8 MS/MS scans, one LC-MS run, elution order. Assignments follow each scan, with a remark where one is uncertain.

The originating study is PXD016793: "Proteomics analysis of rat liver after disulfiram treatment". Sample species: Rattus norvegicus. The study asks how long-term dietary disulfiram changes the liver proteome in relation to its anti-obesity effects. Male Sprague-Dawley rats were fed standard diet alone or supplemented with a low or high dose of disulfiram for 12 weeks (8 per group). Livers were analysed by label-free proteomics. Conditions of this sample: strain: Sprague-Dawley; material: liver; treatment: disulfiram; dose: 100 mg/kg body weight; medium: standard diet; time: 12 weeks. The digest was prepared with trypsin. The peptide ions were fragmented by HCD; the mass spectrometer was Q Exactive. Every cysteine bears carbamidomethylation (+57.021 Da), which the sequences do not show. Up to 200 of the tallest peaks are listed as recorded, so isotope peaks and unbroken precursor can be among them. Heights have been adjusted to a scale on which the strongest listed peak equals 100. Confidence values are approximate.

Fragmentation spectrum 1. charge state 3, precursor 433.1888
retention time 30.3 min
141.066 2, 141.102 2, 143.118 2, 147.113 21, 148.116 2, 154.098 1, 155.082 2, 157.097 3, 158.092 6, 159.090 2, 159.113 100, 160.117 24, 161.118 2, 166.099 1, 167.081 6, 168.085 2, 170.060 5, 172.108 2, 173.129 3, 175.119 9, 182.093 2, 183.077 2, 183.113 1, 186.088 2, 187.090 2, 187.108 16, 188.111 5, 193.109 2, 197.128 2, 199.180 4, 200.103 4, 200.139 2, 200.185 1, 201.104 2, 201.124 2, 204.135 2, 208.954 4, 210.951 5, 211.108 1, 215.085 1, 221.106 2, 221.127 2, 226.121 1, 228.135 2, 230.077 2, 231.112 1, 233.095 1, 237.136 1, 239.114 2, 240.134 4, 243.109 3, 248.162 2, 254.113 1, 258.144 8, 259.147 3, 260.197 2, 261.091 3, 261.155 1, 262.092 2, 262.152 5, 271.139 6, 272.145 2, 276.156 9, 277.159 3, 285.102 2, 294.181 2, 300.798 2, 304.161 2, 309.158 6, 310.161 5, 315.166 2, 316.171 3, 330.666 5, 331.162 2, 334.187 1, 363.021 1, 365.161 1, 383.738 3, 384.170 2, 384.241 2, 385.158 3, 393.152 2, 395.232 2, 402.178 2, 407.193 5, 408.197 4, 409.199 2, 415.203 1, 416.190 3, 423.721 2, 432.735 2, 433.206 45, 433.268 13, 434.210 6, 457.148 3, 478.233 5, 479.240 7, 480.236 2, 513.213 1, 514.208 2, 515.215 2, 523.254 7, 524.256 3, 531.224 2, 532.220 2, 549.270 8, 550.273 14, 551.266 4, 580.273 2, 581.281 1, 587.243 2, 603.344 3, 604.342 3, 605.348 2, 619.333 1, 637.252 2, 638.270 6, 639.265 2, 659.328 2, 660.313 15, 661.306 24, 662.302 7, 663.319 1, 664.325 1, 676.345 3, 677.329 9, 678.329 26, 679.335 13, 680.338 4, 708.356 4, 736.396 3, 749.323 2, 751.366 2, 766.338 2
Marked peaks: no assignments
Candidate sequences: unassigned
A peptide near this m/z would explain some peaks: SVQAAMEK (2+, m/z 432.22): y1 = 147.113, b2 = 187.108, y2 = 276.156, b3 = 315.166, y3 = 407.193, y4 = 478.233, y5 = 549.270, y6 = 677.329

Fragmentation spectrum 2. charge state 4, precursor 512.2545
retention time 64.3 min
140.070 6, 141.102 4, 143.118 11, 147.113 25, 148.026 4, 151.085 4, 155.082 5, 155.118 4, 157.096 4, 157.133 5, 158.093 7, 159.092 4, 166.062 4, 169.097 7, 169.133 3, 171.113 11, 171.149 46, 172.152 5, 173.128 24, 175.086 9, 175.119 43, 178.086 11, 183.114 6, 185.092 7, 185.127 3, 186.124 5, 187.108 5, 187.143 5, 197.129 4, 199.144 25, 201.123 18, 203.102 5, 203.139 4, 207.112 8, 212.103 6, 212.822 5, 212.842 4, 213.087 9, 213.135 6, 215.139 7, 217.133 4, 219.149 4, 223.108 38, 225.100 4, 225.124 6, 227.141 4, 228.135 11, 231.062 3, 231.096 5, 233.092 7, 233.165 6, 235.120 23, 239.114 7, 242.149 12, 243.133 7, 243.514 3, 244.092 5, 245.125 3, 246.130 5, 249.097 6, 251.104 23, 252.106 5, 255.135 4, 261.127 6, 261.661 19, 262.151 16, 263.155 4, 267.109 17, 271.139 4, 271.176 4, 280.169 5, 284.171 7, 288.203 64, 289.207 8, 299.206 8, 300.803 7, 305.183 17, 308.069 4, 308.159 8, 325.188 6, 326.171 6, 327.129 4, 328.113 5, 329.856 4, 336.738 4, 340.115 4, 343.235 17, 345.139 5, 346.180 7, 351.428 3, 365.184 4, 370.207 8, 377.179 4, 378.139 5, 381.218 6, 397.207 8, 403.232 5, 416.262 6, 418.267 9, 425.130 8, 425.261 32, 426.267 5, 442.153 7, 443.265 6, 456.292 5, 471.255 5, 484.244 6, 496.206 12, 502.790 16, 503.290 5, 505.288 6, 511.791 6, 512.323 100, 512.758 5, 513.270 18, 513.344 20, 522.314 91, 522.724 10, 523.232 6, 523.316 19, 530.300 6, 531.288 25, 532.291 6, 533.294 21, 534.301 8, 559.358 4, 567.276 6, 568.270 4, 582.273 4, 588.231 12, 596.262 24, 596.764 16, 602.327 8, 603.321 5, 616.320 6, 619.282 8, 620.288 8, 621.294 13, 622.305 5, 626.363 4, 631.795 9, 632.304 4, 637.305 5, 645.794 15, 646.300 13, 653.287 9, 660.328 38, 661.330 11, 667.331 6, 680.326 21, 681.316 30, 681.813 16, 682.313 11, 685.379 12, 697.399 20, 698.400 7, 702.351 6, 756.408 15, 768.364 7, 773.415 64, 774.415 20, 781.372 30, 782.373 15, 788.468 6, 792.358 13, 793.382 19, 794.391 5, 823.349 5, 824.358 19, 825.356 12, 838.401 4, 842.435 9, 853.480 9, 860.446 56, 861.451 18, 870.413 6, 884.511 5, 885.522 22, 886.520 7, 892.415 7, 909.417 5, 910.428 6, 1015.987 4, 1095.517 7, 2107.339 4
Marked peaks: y1 +R = 175.119, y2 +L = 288.203, y3 +H = 425.261, y3++ = 213.135, y4 +P = 522.314, y4++ = 261.661, y5 +Y = 685.379, y6 +A = 756.408, b2 +HE = 267.109, b8++ = 522.724, b9++ +F = 596.262, b10++ +V = 645.794, b11++ +A = 681.316, y1-NH3 = 158.093, y2-NH3 = 271.176, y4-NH3 = 505.288, b2-H2O = 249.097, b3-H2O = 378.139, a2 = 239.114, y2 isotope = 289.207, y3 isotope = 426.267, y4 isotope = 523.316, b9++ isotope = 596.764, b10++ isotope = 646.300, b11++ isotope = 681.813, b11++ 2nd isotope = 682.313
Candidate sequences:
- HEEHERPEFVAYPHLR (confidence 99%)
Order not shown by the fragments: H1-E2, E3-E8

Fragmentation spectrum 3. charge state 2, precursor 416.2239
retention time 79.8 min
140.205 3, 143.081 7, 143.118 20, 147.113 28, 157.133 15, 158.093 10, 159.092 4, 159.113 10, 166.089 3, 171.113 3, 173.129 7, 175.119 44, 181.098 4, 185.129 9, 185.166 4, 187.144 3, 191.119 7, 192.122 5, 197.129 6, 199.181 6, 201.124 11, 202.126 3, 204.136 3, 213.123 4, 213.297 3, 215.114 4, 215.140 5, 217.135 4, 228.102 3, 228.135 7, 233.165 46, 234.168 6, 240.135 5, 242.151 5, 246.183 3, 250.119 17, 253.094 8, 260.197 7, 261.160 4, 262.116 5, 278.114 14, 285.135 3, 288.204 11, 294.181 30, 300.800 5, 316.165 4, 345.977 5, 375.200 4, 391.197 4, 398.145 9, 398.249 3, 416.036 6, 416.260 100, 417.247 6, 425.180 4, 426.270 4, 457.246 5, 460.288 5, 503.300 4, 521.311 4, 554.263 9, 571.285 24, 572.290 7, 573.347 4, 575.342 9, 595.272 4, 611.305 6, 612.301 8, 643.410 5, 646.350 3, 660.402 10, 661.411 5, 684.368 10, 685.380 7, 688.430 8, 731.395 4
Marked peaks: no assignments
Candidate sequences: no peptide assigned

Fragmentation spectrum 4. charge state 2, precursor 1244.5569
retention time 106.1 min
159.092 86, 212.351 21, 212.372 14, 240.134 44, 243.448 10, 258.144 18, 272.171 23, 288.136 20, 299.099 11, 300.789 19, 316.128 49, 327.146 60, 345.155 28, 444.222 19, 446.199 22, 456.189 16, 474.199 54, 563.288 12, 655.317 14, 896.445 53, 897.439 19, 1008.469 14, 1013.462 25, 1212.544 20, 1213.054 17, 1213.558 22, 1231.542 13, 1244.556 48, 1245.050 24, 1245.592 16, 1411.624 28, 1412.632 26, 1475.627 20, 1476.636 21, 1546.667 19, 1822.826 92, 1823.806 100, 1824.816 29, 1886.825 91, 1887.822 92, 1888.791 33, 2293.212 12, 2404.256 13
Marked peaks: y2 +PR = 272.171, y4 +YQ = 563.288, y6 +FW = 896.445, y9 +GYD = 1231.542, y11 +PM[+15.9949] = 1475.627, y12 +A = 1546.667, y16 = 1886.825, b3 +GTW = 345.155, b4 +E = 474.199, b10 = 1013.462, b3-H2O = 327.146, b4-H2O = 456.189, a4 = 446.199, parent-CH4SO++ = 1212.544, parent++ = 1244.556, internal-EK-H2O = 240.134, internal-EK = 258.144, internal-WE = 316.128, internal-WEK = 444.222, Imm-W = 159.092, parent-CH4SO++ isotope = 1213.054, parent-CH4SO++ 2nd isotope = 1213.558, parent++ isotope = 1245.050, y11 isotope = 1476.636, y16 isotope = 1887.822
Candidate sequences:
- GTWEKPGGEAPM[+15.9949]GYDFWYQPR (confidence 90%)
Order not shown by the fragments: G1-W3, P6-E9, P11-M12, G13-D15, F16-W17, Y18-Q19, P20-R21

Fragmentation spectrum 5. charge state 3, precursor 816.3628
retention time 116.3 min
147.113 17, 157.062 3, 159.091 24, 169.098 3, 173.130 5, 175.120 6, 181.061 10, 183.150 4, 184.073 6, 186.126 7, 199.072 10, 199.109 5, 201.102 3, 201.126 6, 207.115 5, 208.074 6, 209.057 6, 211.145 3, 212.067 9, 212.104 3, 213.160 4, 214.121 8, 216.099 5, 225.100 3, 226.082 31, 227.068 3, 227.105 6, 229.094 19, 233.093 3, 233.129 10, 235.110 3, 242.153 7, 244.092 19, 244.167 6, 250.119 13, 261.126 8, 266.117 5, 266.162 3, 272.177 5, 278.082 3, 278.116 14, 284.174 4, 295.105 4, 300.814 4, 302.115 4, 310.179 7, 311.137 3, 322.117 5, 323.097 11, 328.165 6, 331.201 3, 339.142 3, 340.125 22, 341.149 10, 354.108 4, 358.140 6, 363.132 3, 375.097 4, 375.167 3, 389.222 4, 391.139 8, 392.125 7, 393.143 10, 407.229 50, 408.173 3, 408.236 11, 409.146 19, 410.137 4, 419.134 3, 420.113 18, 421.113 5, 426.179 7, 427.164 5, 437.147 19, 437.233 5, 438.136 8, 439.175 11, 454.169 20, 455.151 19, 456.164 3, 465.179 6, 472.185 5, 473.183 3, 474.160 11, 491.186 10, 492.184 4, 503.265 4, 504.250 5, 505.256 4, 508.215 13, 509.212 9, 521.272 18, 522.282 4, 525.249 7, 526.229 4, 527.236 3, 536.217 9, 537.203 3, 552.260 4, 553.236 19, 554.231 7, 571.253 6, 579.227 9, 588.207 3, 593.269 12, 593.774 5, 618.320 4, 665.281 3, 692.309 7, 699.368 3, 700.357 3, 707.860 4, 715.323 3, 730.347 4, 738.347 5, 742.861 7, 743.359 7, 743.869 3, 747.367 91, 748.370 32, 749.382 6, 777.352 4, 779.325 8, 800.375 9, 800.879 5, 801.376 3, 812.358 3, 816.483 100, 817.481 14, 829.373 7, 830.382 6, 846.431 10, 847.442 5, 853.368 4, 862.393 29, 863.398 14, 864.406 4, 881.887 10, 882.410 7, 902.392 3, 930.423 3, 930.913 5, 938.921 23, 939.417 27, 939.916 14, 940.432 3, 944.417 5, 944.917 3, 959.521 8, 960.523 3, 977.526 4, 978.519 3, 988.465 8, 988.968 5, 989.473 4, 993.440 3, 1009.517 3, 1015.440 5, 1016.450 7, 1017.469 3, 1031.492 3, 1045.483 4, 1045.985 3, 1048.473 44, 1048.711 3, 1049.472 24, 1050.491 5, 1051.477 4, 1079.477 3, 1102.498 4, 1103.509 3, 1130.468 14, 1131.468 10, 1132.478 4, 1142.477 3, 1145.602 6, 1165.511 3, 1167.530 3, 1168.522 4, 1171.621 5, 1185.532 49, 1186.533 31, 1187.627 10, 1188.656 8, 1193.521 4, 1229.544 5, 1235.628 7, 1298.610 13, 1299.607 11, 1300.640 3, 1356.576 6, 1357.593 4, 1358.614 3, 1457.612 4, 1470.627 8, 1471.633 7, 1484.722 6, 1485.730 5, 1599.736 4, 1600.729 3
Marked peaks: y1 +K = 147.113, y2 +Y = 310.179, y3 +P = 407.229, y4 +N = 521.272, y6 +PE = 747.367, y7 +D = 862.393, y8 +W = 1048.473, y9 +H = 1185.532, y9++ = 593.269, y10 +I = 1298.610, y11 +W = 1484.722, y11++ = 742.861, y12 +D = 1599.736, y12++ = 800.375, y13++ +Y = 881.887, y14++ +N = 938.921, y15++ +V = 988.465, y16++ +N = 1045.483, y17++ +N = 1102.498, b2 +EN = 244.092, b3 +N = 358.140, b4 +N = 472.185, b5 +V = 571.253, y3-H2O = 389.222, y4-H2O = 503.265, y4-NH3 = 504.250, y6-NH3 = 730.347, y9-H2O = 1167.530, y9-NH3 = 1168.522, y14-NH3++ = 930.423, b2-H2O = 226.082, b2-NH3 = 227.068, b3-H2O = 340.125, b4-H2O = 454.169, b4-NH3 = 455.151, b5-H2O = 553.236, b5-NH3 = 554.231, b18-NH3++ = 1142.477, a2 = 216.099, internal-NV-CO = 186.126, internal-PE-CO = 199.109, internal-NP = 212.104, internal-NV = 214.121, internal-PE = 227.105, internal-NN = 229.094, internal-PY-CO = 233.129, internal-NY-CO = 250.119, internal-PY = 261.126, internal-NY = 278.116, internal-DW = 302.115, internal-NPY = 375.167, internal-NYD = 393.143, internal-HWD = 439.175, internal-YDW = 465.179, internal-DWIH = 552.260, Imm-W = 159.091, y3 isotope = 408.236, y9++ isotope = 593.774, y11++ isotope = 743.359, y6 isotope = 748.370, y12++ isotope = 800.879, y12++ 2nd isotope = 801.376, y7 isotope = 863.398, y7 2nd isotope = 864.406, y14++ isotope = 939.417, y14++ 2nd isotope = 939.916, y15++ isotope = 988.968, y15++ 2nd isotope = 989.473, y16++ isotope = 1045.985, y8 isotope = 1049.472, y9 isotope = 1186.533, y10 isotope = 1299.607, y11 isotope = 1485.730, y12 isotope = 1600.729
Candidate sequences:
- ENNNVNYDWIHWDPENPYK (confidence 99%)
Order not shown by the fragments: E1-N2, P14-E15

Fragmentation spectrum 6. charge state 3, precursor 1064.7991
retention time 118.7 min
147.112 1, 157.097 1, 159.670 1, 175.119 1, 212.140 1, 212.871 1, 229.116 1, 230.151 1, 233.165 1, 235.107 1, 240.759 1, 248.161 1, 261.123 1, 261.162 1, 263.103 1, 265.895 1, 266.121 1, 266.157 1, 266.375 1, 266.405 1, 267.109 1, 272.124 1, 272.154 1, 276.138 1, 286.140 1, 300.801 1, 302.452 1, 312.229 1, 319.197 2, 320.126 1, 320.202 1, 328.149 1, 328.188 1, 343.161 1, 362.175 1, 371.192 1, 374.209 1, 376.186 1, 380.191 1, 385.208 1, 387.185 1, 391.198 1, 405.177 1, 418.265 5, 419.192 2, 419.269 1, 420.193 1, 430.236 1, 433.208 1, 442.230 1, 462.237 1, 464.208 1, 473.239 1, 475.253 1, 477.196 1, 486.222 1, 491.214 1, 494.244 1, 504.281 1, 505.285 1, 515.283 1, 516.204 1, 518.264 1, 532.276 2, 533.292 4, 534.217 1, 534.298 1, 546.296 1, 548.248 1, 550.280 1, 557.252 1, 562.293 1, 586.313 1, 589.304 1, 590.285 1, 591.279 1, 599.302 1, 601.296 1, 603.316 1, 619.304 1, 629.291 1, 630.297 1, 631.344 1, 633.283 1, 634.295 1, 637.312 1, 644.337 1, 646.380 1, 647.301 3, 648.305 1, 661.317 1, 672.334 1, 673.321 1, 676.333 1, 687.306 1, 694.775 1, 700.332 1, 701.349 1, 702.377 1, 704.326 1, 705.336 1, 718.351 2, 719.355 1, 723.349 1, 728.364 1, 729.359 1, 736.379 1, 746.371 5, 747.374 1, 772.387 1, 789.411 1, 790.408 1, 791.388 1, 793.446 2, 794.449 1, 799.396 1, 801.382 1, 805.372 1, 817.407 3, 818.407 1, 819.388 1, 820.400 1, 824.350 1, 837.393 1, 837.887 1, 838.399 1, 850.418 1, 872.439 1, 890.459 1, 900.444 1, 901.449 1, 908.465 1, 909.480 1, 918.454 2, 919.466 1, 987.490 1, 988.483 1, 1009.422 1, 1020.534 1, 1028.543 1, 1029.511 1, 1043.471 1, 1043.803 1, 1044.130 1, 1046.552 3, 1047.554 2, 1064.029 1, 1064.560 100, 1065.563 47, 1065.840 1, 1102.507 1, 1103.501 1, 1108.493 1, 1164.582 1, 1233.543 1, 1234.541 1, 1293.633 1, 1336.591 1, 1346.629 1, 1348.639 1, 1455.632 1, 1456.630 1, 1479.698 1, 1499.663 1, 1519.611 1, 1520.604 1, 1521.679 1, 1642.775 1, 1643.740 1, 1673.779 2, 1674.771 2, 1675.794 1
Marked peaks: y1 +R = 175.119, y4 +PFM = 550.280, y5 +S = 637.312, y6 +V = 736.379, y7 +N = 850.418, y8 +H = 987.490, y8++ = 494.244, y9 +D = 1102.507, y10 +M = 1233.543, y11 +I = 1346.629, y14 +PTE = 1673.779, y14++ = 837.393, b2 +M[+15.9949]K = 276.138, b3 +E = 405.177, b12 = 1519.611, y5-H2O = 619.304, b2-CH4SO = 212.140, b11-H2O++ = 694.775, parent-CH4SO+++ = 1043.471, parent-CH4SO+++ isotope = 1043.803, parent-CH4SO+++ 2nd isotope = 1044.130, y9 isotope = 1103.501, y10 isotope = 1234.541, b12 isotope = 1520.604, y14 isotope = 1674.771
Candidate sequences:
- M[+15.9949]KENCM[+15.9949]TNYTTIPTEIMDHNVSPFMR (confidence 90%)
Order not shown by the fragments: M1-K2, N4-I12, P13-E15, P23-M25

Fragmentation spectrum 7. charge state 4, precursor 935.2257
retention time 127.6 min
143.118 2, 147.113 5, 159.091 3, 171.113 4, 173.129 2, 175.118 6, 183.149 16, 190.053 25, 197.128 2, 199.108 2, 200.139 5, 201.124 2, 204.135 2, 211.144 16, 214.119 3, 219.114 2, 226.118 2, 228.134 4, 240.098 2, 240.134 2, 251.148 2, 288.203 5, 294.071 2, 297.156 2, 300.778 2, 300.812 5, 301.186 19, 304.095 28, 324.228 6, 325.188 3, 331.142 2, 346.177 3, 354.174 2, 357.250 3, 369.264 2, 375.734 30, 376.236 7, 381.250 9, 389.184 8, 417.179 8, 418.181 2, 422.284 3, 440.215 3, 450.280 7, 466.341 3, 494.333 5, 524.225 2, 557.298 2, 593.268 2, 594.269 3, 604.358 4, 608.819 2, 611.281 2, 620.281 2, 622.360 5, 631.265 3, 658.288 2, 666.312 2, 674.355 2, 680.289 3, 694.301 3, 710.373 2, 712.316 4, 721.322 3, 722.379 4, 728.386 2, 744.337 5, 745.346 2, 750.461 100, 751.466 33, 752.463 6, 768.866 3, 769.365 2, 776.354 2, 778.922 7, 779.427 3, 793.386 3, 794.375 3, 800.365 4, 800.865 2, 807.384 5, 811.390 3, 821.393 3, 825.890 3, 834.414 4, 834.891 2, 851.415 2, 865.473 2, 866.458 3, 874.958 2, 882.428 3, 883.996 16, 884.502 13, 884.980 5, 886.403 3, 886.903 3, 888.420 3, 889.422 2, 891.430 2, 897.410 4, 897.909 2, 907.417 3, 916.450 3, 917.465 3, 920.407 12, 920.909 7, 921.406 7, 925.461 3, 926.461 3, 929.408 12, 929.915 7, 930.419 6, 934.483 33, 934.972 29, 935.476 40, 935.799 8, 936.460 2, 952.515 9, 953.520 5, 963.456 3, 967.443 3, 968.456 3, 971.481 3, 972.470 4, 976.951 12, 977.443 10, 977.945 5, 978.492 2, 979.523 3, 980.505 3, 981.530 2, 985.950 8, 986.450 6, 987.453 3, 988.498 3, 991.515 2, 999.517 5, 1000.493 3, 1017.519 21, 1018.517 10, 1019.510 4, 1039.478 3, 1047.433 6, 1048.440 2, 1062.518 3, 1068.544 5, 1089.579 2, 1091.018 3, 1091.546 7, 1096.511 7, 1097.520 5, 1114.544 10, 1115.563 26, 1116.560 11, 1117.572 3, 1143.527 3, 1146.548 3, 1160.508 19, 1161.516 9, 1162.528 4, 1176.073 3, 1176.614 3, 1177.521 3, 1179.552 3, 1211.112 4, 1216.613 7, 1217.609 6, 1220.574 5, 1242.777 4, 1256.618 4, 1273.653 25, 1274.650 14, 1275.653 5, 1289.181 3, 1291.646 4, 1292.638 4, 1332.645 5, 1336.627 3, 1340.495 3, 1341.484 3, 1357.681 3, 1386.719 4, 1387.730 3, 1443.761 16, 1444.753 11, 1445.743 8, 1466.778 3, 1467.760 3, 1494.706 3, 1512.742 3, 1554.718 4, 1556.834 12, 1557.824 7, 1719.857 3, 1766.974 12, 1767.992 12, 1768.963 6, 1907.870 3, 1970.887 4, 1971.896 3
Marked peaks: y1 +K = 147.113, y2 +G = 204.135, y3 +P = 301.186, y7 = 750.461, y7++ = 375.734, y8 +D = 865.473, y9 +S = 952.515, y10 +Y = 1115.563, y11 +T = 1216.613, y11++ = 608.819, y12 +G = 1273.653, y13 +L = 1386.719, y14 +G = 1443.761, y14++ = 722.379, y15 +I = 1556.834, y15++ = 778.922, y17 +PI = 1766.974, y17++ = 883.996, y25++ = 1289.181, b16++ = 886.403, b17+++ +S = 620.281, b20++ +IPI = 1091.546, b28++ = 1494.706, y12-NH3 = 1256.618, b10-H2O = 1143.527, internal-IG-CO = 143.118, internal-IG = 171.113, internal-LS-CO = 173.129, internal-IP-CO = 183.149, internal-PV = 197.128, internal-NL-CO = 200.139, internal-LS = 201.124, internal-IP = 211.144, internal-NL = 228.134, internal-HI = 251.148, internal-IPL = 324.228, internal-PLN = 325.188, internal-PIIG = 381.250, internal-PLND = 440.215, internal-PRPV = 450.280, internal-PIIGL = 494.333, internal-PRPVPG = 604.358, y7++ isotope = 376.236, y7 isotope = 751.466, y7 2nd isotope = 752.463, y15++ isotope = 779.427, y17++ isotope = 884.502, b16++ isotope = 886.903, y9 isotope = 953.520, y10 isotope = 1116.560, y10 2nd isotope = 1117.572, y11 isotope = 1217.609, y12 isotope = 1274.650, y12 2nd isotope = 1275.653, y13 isotope = 1387.730, y14 isotope = 1444.753, y17 isotope = 1767.992
Candidate sequences:
- [+42.0106]-MNLSTANHHIPLNDGNSIPIIGLGTYSDPRPVPGK (confidence 90%)
Order not shown by the fragments: M1-I10, P11-N16, P19-I20, P29-V32

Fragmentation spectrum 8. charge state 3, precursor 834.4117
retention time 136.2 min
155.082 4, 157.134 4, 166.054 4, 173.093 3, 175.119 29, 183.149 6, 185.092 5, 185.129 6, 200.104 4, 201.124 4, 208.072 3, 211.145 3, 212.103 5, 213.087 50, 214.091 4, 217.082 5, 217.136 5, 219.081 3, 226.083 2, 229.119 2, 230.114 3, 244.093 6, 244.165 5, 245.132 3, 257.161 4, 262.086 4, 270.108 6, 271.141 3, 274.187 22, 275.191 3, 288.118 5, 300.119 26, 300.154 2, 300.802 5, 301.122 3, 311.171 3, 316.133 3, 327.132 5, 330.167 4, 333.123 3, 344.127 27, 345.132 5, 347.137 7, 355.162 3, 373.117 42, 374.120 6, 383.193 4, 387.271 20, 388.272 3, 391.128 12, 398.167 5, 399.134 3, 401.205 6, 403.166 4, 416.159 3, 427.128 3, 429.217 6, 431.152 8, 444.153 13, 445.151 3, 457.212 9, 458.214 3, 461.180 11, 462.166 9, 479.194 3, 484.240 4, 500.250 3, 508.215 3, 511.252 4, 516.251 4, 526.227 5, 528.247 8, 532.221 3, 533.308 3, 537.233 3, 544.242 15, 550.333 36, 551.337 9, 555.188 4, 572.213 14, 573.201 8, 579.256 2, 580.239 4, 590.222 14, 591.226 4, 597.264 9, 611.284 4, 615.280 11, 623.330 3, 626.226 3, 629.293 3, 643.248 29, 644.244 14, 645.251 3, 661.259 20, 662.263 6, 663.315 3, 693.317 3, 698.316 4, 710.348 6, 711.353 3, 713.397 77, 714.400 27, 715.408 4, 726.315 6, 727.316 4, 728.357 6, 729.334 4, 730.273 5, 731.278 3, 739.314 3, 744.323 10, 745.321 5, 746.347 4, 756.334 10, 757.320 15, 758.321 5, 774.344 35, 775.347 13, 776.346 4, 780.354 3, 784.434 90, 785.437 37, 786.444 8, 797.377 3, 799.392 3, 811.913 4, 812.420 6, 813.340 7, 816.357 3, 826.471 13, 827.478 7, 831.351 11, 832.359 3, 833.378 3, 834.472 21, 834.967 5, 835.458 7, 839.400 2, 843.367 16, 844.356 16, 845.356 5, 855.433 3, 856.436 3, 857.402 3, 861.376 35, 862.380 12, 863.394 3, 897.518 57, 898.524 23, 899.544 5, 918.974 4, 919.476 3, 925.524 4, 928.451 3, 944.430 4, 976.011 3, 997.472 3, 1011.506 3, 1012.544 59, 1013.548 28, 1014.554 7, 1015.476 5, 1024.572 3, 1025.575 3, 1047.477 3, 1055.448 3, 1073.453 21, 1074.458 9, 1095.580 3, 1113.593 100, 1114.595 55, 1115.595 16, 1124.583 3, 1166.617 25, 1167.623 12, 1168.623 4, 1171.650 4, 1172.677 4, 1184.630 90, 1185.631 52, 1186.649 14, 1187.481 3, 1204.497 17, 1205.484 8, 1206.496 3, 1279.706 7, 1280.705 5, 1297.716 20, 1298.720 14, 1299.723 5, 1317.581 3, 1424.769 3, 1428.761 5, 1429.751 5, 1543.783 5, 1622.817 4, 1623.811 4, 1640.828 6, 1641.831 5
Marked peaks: y1 +R = 175.119, y2 +V = 274.187, y3 +L = 387.271, y4 +Y = 550.333, y5 +Y = 713.397, y6 +A = 784.434, y7 +L = 897.518, y8 +D = 1012.544, y9 +T = 1113.593, y10 +A = 1184.630, y11 +L = 1297.716, y12 +M = 1428.761, y13 +D = 1543.783, y14 +P = 1640.828, b2 +EN = 244.093, b3 +M[+15.9949] = 391.128, b4 +A = 462.166, b5 +Q = 590.222, b6 +A = 661.259, b7 +L = 774.344, b8 +S = 861.376, b10 +PD = 1073.453, b11 +M = 1204.497, b12 +L = 1317.581, y2-NH3 = 257.161, y4-NH3 = 533.308, y9-H2O = 1095.580, y10-H2O = 1166.617, y11-H2O = 1279.706, y14-H2O = 1622.817, y14-H2O++ = 811.913, y15-H2O++ = 855.433, b2-H2O = 226.083, b3-CH4SO = 327.132, b3-H2O = 373.117, b4-CH4SO = 398.167, b4-H2O = 444.153, b5-CH4SO = 526.227, b5-H2O = 572.213, b5-NH3 = 573.201, b6-CH4SO = 597.264, b6-H2O = 643.248, b7-CH4SO = 710.348, b7-H2O = 756.334, b7-NH3 = 757.320, b8-CH4SO = 797.377, b8-H2O = 843.367, b8-NH3 = 844.356, b10-H2O = 1055.448, a7 = 746.347, a8 = 833.378, internal-AT-H2O = 155.082, internal-AL-CO = 157.134, internal-AT = 173.093, internal-SP = 185.092, internal-AL = 185.129, internal-AQ = 200.104, internal-LS = 201.124, internal-PD = 213.087, internal-TD = 217.082, internal-ML-CO = 217.136, internal-M[+15.9949]A = 219.081, internal-DL = 229.119, internal-ML = 245.132, internal-NM[+15.9949] = 262.086, internal-ATD-H2O = 270.108, internal-AQA = 271.141, internal-ATD = 288.118, internal-SPD = 300.119, internal-DLA = 300.154, internal-TDL = 330.167, internal-NM[+15.9949]A = 333.123, internal-PDM = 344.127, internal-M[+15.9949]AQ = 347.137, internal-LATD = 401.205, internal-PDML = 457.212, internal-NM[+15.9949]AQ = 461.180, internal-LAYY = 511.252, internal-PDMLA = 528.247, internal-PDMLAT = 629.293, internal-PD isotope = 214.091, y2 isotope = 275.191, internal-SPD isotope = 301.122, internal-PDM isotope = 345.132, b3-H2O isotope = 374.120, y3 isotope = 388.272, internal-PDML isotope = 458.214, y4 isotope = 551.337, b5 isotope = 591.226, b6 isotope = 662.263, b7-CH4SO isotope = 711.353, y5 isotope = 714.400, y5 2nd isotope = 715.408, b7-NH3 isotope = 758.321, b7 isotope = 775.347, b7 2nd isotope = 776.346, y6 isotope = 785.437, y6 2nd isotope = 786.444, y14-H2O++ isotope = 812.420, b8-NH3 isotope = 845.356, b8 isotope = 862.380, y7 isotope = 898.524, y8 isotope = 1013.548, y8 2nd isotope = 1014.554, b10 isotope = 1074.458, y9 isotope = 1114.595, y9 2nd isotope = 1115.595, y10-H2O isotope = 1167.623, y10-H2O 2nd isotope = 1168.623, y10 isotope = 1185.631, y11-H2O isotope = 1280.705, y11 isotope = 1298.720, y11 2nd isotope = 1299.723, y14-H2O isotope = 1623.811, y14 isotope = 1641.831
Candidate sequences:
- ENM[+15.9949]AQALSPDMLATDLAYYLVR (confidence 90%)
Order not shown by the fragments: E1-N2